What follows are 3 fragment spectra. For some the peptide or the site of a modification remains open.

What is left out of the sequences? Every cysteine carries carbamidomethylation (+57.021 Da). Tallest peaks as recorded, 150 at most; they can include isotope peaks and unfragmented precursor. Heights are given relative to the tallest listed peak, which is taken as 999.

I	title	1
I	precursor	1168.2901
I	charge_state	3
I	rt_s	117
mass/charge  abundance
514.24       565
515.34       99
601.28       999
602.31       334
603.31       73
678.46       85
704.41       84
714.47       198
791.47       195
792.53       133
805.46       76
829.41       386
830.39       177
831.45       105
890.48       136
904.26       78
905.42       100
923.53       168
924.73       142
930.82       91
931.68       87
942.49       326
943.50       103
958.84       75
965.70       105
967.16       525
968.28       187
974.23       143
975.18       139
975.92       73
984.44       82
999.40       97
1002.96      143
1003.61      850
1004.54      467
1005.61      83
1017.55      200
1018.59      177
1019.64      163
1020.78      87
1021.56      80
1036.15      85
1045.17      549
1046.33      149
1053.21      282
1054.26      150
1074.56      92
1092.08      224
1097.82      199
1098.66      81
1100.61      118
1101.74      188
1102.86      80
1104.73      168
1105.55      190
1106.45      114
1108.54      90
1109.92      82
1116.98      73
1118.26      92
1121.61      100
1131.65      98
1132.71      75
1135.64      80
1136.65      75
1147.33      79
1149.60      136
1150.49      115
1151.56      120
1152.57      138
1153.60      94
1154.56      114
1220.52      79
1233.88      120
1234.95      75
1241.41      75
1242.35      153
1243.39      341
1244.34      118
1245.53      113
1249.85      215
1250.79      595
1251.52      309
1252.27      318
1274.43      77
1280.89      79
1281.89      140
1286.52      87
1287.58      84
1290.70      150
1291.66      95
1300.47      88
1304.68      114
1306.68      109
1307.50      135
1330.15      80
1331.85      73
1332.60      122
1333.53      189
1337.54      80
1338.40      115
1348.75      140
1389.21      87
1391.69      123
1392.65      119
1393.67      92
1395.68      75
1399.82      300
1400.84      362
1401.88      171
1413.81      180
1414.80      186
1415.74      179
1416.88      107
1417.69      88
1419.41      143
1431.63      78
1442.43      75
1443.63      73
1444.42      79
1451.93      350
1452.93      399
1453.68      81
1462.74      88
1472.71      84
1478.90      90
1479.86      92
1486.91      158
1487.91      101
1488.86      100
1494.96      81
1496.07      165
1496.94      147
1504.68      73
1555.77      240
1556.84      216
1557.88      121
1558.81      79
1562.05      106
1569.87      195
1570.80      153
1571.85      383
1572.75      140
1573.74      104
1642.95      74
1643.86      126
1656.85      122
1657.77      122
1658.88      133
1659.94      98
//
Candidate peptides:
1. VIPAPLLGEIPWLGISPSQAATGQYLDLSPLER at M+1 (0.45)
2. VIPAPLLGEIPWLGISPSQ(deam)AATGQYLDLSPLER (0.15)
3. VIPAPLLGEIPWLGISPSQAATGQ(deam)YLDLSPLER (0.10)
Fragment ions, taking the likeliest candidate: 601.28 (y5) | 1003.61 (b10) | 514.24 (y4) | 967.16 (y18++) | 1004.54 (b10 iso1) | 829.41 (y7) | 602.31 (y5 iso1) | 942.49 (y8) | 1399.82 (b13 or y26++) | 714.47 (y6) | 1569.87 (b15) | 1105.55 (y9) | 830.39 (y7 iso1) | 923.53 (y17++) | 1570.80 (b15 iso1) | 1290.70 (y11) | 890.48 (b9) | 1643.86 (y15-H2O) | 1391.69 (y12) | 1657.77 (b16 iso1) | 1656.85 (b16) | 1392.65 (y12 iso1) | 1100.61 (b11) | 1106.45 (y9 iso1) | 1306.68 (y24++) | 943.50 (y8 iso1) | 515.34 (y4 iso1) | 1291.66 (y11 iso1) | 1108.54 (y21++) | 1462.74 (y13) | 704.41 (b7) | 1494.96 (b29++) | 1280.89 (b25++) | 1442.43 (b28-H2O++)

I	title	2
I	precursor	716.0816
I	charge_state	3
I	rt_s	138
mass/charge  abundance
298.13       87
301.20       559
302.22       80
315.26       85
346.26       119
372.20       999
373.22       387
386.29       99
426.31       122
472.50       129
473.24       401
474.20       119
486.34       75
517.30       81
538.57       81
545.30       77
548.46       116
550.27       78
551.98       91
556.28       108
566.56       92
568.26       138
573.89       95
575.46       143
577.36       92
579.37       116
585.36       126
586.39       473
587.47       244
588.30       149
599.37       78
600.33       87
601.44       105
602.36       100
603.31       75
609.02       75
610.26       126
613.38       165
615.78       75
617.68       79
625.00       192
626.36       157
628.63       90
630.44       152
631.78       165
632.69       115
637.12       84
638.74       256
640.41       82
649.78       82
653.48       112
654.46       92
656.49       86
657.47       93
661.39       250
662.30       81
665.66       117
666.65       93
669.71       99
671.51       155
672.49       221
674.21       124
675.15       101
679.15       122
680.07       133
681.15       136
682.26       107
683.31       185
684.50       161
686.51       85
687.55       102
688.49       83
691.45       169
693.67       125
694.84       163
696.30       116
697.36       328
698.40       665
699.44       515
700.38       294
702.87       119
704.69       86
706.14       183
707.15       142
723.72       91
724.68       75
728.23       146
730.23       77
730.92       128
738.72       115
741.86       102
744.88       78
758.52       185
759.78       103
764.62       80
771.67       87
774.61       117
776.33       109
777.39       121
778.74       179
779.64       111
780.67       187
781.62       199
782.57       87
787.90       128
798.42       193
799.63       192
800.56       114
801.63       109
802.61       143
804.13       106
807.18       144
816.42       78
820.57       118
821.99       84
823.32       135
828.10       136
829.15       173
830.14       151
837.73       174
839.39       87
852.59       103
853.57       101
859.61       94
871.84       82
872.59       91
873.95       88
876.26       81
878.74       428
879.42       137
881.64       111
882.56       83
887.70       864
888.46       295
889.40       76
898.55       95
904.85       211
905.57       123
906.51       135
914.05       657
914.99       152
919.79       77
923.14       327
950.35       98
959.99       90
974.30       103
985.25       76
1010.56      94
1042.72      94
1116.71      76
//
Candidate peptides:
1. KVVVSVAADFM(ox)ALVLLTAPGK at M+1 (0.99)
Elemental formula: C99H169N23O27S
Share of listed intensity explained: 28%
Cleavages seen: 8 of 20
Order taken from the database: K1-V4, S5-A12, P19-K21
Fragment ions: 372.20 (y4) | 887.70 (b17++) | 914.05 (b18-H2O++) | 301.20 (y3) | 699.44 (y7) | 586.39 (y6) | 878.74 (b17-H2O++) | 473.24 (y5) | 923.14 (b18++) | 700.38 (y7 iso1) | 587.47 (y6 iso1) | 798.42 (y8) | 780.67 (b15++) | 426.31 (b4) | 474.20 (y5 iso1) | 617.68 (b12++) | 609.02 (b12-H2O++)

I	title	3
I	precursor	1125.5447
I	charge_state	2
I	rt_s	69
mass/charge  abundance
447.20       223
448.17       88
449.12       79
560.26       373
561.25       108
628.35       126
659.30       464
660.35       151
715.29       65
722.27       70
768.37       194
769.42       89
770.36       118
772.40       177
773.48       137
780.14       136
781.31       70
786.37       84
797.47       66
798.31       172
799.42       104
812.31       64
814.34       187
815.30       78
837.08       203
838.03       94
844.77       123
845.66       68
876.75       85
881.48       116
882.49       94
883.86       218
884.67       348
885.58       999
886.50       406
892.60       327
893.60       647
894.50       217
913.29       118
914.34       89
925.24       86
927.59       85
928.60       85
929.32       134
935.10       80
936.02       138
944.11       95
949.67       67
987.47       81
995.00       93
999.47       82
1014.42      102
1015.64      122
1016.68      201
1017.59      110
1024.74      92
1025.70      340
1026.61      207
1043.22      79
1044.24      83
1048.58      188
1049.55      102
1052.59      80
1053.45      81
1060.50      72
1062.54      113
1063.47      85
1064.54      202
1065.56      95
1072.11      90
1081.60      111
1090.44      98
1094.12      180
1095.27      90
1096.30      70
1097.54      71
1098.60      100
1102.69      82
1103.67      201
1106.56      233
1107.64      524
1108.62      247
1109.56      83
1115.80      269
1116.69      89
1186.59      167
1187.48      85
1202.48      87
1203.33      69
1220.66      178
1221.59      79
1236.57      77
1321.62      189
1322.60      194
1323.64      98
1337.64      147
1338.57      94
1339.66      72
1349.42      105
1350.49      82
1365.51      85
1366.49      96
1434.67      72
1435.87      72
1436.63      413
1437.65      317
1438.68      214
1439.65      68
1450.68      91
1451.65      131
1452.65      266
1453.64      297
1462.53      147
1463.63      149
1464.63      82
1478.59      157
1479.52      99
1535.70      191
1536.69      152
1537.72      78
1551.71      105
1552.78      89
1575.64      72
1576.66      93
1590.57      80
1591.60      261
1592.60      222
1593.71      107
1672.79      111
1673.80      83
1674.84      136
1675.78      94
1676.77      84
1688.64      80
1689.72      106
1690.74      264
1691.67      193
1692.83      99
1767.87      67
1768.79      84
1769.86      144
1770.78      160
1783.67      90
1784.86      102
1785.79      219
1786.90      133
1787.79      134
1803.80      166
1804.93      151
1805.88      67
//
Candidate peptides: unknown

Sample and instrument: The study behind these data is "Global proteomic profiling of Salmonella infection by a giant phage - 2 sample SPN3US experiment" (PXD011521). Enzymatic digestion was performed using trypsin. The spectra were recorded on LTQ Orbitrap Velos. Fragment m/z values are accurate only to about 0.5.